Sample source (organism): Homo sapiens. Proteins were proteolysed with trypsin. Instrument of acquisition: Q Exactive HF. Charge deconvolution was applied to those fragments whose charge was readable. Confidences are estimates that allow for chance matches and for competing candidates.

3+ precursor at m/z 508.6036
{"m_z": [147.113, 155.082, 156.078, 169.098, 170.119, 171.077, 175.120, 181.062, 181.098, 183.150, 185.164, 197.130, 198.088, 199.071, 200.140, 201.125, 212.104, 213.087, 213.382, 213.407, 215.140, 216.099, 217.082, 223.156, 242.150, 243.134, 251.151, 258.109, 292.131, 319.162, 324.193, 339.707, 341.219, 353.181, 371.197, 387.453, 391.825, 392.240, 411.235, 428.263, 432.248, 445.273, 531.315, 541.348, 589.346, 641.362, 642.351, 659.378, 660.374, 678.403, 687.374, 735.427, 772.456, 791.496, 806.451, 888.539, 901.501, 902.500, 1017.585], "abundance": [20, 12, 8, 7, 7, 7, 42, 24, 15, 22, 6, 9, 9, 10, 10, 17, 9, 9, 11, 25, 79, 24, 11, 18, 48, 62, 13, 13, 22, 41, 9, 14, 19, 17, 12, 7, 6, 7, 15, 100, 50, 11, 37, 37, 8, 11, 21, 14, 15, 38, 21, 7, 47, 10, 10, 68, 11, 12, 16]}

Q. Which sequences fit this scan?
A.
* SQYQEPLHLPGVR (confidence 99%)

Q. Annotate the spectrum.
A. 175.120 is y1, 198.088 is b2-H2O, 199.071 is b2-NH3, 216.099 is b2, 339.707 is y6 2+, 411.235 is y4-NH3, 428.263 is y4, 541.348 is y5, 678.403 is y6, 791.496 is y7, 888.539 is y8, 1017.585 is y9

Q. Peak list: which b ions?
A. b2.